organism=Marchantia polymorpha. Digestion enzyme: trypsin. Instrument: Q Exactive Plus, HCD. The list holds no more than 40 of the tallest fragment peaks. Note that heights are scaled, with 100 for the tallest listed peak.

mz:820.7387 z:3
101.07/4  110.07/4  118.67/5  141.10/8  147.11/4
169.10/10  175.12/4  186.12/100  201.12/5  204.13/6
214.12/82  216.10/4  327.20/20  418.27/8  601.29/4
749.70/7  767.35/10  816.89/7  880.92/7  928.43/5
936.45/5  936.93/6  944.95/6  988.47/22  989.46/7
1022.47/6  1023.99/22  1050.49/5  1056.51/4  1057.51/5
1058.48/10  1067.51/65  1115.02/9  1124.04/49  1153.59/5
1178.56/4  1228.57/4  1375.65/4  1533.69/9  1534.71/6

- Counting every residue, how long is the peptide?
  23 residues in total.

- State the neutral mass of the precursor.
  2459.194 Da, calculated as (m/z − 1.00728) × 3.

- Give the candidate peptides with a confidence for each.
  - NVISASQQVGTFGDKHEEDTLGK (prob. 0.99)

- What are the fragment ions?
  Imm-Q 101.07, Imm-H 110.07, y1 147.11, a2 186.12, y4-NH3^2 201.12, y2 204.13, b2 214.12, int(SQ) 216.10, b3 327.20, y4 418.27, y21^3 749.70, y14^2 767.35, y15^2 816.89, y16^2 880.92, y8 928.43, y17-NH3^2 936.45, y17^2 944.95, y18^2 988.47, y19^2 1023.99, y9 1056.51, y9+i 1057.51, y20-H2O^2 1058.48, y20^2 1067.51, y21-H2O^2 1115.02, y21^2 1124.04, y11 1228.57, y12 1375.65